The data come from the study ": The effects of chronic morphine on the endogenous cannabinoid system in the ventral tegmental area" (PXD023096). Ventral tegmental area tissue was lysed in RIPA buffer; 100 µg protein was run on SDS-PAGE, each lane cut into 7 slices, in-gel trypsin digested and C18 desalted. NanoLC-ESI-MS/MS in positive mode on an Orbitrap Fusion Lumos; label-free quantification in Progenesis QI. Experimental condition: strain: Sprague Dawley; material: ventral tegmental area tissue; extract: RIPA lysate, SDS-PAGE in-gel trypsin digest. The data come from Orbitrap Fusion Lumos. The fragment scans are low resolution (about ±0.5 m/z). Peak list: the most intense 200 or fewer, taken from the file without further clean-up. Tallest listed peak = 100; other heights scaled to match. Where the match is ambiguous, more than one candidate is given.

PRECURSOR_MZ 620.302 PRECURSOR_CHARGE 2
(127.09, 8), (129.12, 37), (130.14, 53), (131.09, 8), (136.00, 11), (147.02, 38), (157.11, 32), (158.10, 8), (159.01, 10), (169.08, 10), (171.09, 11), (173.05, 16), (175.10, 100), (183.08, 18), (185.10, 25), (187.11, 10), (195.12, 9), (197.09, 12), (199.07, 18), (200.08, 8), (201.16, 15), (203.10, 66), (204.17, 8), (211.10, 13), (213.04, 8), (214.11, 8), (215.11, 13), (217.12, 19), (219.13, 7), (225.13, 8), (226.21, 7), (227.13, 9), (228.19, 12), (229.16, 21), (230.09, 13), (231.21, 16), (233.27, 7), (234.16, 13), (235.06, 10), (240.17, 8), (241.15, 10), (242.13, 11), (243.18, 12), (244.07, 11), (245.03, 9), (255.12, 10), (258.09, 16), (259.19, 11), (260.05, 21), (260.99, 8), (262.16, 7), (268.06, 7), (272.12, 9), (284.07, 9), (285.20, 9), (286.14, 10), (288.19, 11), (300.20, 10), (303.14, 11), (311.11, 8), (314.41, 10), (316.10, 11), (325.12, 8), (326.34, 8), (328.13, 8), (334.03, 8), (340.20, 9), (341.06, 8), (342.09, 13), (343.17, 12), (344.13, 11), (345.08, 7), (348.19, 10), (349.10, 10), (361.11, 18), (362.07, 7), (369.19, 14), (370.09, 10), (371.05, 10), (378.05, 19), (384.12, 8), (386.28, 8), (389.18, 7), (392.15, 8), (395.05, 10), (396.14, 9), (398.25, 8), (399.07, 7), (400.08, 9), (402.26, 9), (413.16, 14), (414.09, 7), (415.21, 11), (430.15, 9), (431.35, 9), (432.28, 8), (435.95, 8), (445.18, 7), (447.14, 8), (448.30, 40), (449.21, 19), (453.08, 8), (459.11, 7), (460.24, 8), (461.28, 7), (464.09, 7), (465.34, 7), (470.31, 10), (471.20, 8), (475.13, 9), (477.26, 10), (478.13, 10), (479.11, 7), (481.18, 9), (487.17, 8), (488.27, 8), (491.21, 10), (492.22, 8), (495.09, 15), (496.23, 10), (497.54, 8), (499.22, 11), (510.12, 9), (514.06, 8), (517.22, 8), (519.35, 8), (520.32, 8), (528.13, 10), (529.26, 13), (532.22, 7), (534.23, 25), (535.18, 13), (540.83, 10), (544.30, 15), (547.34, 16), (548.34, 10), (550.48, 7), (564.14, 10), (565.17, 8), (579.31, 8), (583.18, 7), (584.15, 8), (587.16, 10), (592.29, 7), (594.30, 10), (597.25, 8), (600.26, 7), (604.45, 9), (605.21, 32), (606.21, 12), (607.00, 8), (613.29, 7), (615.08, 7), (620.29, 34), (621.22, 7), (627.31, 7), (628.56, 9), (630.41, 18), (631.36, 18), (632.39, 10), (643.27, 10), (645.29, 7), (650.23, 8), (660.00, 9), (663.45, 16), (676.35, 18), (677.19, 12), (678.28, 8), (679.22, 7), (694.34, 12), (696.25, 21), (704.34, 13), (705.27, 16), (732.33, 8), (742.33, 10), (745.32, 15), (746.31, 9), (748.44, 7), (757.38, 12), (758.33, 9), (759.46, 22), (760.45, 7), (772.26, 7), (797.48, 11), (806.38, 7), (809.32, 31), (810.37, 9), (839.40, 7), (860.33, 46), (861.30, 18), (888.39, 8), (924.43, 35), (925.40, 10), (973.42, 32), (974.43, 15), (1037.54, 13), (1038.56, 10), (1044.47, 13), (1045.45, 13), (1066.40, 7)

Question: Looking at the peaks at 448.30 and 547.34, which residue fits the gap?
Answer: The two peaks differ by 99.04; this matches valine (V), residue mass 99.07.

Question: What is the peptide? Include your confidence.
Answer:
#1 MALDDM(ox)VSTLK: 99%

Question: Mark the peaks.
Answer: 147.02 is y1, 260.05 is y2, 361.11 is y3, 448.30 is y4, 547.34 is y5, 694.34 is y6, 809.32 is y7, 924.43 is y8, 1037.54 is y9, 203.10 is b2, 316.10 is b3, 129.12 is y1-H2O, 185.10 is b2-H2O, 413.16 is b4-H2O, 528.13 is b5-H2O, 175.10 is a2, 288.19 is a3, 810.37 is y7 iso1, 925.40 is y8 iso1, 1038.56 is y9 iso1

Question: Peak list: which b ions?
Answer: b2 and b3.

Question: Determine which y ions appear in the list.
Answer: y1, y2, y3, y4, y5, y6, y7, y8 and y9.

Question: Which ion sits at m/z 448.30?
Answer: The peak at m/z 448.30 comes from y4, that is, the last 4 residues (STLK), charge 1+.